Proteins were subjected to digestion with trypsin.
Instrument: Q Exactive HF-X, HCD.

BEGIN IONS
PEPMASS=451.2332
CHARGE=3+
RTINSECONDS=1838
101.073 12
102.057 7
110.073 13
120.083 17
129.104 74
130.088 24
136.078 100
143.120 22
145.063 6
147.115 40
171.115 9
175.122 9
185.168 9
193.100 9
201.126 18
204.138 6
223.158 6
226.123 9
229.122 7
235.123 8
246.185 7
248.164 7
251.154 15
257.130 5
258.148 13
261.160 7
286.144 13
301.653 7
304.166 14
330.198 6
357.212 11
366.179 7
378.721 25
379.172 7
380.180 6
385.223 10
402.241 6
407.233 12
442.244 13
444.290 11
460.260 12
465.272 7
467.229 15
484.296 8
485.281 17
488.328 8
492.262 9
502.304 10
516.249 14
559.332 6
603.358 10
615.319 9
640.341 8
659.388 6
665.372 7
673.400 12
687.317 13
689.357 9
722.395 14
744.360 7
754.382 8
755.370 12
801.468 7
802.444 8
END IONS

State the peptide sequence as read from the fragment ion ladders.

The precursor ion at m/z 451.2332 carries charge 3+, so its neutral mass is 1350.678 Da.

For the y series, read from the C-terminus and start from water plus a proton (19.018):
y1 147.115: +128.097 = K
y2 246.185: +99.070 = V
y4 502.304: +256.119 = possibly Q + Q
y5 665.372: +163.068 = Y
y6 722.395: +57.023 = G
Going from the last y ion to the whole peptide (MH+): 629.29 = a gap of unknown composition

b ladder (N-terminus first), start = proton (1.007):
b2 251.154: +250.147 = a gap that fits H + L/I (order open)
b3 366.179: +115.025 = D
b4 467.229: +101.050 = T
b6 687.317: +220.088 = a gap that fits G + Y (order open)

Joining the ladders at b 467.229 and y 722.395: 163.07 = Y

Sequence with mass gaps: [gap 250.147]DTYGY[gap 256.119]VK.

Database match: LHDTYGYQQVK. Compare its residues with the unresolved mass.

The gap of 250.147 is LH, calculated 250.143.
The gap of 256.119 is QQ, calculated 256.117.
Peptide mass: 1350.657 Da (calculated).

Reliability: 99%
Identified fragments: 101.073 -> imm. Q | 110.073 -> imm. H | 129.104 -> y1-H2O | 130.088 -> y1-NH3 | 136.078 -> imm. Y | 147.115 -> y1 | 223.158 -> a2 | 246.185 -> y2 | 251.154 -> b2 | 357.212 -> y3-NH3 | 366.179 -> b3 | 467.229 -> b4 | 484.296 -> y4-H2O | 485.281 -> y4-NH3 | 502.304 -> y4 | 665.372 -> y5 | 687.317 -> b6 | 722.395 -> y6